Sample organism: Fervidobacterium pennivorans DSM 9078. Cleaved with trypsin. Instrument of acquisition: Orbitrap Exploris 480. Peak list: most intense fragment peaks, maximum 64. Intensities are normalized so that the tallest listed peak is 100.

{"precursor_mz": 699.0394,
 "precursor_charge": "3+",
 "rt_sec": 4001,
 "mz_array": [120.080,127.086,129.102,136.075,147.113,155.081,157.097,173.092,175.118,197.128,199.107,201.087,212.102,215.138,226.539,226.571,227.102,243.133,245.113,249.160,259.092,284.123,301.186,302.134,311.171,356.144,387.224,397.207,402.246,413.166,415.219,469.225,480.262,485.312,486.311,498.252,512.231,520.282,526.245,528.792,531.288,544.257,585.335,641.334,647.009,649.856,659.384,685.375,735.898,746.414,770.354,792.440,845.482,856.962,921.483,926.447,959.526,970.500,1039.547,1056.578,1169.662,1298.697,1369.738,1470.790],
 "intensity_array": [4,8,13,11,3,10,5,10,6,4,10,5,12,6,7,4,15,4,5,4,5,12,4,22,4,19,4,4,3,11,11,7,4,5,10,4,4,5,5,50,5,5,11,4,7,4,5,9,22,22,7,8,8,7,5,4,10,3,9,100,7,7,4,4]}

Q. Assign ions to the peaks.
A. int(GP-CO) (127.086) | a2+ (129.102) | int(GP) (155.081) | b2+ (157.097) | int(TA) (173.092) | y1+ (175.118) | int(IT-H2O) (197.128) | int(PE-CO) (199.107) | int(AE) (201.087) | int(PN) (212.102) | int(IT) (215.138) | int(PE) (227.102) | int(EI) (243.133) | int(EE) (259.092) | int(GPE) (284.123) | int(TAE) (302.134) | int(PNV) (311.171) | int(PEE) (356.144) | y3+ (402.246) | int(GPEE) (413.166) | int(EITA) (415.219) | int(PEEI) (469.225) | y8++ (480.262) | b5+ (512.231) | y9-NH3++ (520.282) | y9++ (528.792) | y4+ (531.288) | y10++ (585.335) | y17+++ (647.009) | y11++ (649.856) | y5+ (659.384) | y12++ (685.375) | y13++ (735.898) | y6+ (746.414) | y14++ (792.440) | y7+ (845.482) | y15++ (856.962) | y16++ (921.483) | b9+ (926.447) | y8+ (959.526) | y9+ (1056.578) | y10+ (1169.662) | y11+ (1298.697) | y12+ (1369.738) | y13+ (1470.790)

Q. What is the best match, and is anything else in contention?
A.
1) VGPEEITAEIPNVSKENLR | almost certain, 99%